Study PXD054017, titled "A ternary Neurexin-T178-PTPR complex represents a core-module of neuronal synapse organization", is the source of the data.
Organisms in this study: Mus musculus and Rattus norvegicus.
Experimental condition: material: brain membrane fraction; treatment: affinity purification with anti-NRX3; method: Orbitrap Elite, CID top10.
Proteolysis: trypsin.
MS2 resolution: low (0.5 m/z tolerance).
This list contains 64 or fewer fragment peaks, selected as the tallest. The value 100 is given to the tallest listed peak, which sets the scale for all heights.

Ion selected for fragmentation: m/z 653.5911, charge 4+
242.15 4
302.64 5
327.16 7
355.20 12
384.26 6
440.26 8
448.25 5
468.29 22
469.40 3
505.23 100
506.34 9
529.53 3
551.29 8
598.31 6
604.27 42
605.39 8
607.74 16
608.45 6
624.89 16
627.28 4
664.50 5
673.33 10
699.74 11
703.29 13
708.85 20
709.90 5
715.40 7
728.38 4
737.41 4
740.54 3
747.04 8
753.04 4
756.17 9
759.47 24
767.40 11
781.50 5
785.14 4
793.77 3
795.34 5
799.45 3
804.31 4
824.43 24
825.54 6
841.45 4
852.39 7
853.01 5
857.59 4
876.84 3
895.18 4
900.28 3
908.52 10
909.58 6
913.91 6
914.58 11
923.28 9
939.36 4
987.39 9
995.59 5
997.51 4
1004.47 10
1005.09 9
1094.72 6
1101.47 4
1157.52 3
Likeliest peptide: AGLILPTELWTAMLNYGYVGC(cam)IR
Estimated confidence: secure
Chemical formula: C120H187N29O32S2 | Calculated monoisotopic mass: 2610.3338 Da | Precursor error: +0.6 ppm | Neutral mass: 2610.335 Da
Fragment matches: 242.15 b3, 302.64 y5++, 355.20 b4, 384.26 y6++, 440.26 a5, 448.25 y3, 468.29 b5, 469.40 b5 iso1, 505.23 y4, 506.34 y4 iso1, 551.29 y9++, 598.31 b11++, 604.27 y5, 605.39 y5 iso1, 607.74 y10++, 624.89 b12-H2O++, 673.33 y11++, 699.74 b13++ or y12-H2O++, 708.85 y12++, 747.04 b14-H2O++, 756.17 b14++, 759.47 y13++, 767.40 y6, 795.34 b8, 824.43 y7, 825.54 y7 iso1, 852.39 y14++, 908.52 b9, 909.58 b9 iso1, 913.91 b17-H2O++, 923.28 b17++, 987.39 y8, 1004.47 b18++, 1094.72 b10, 1101.47 y9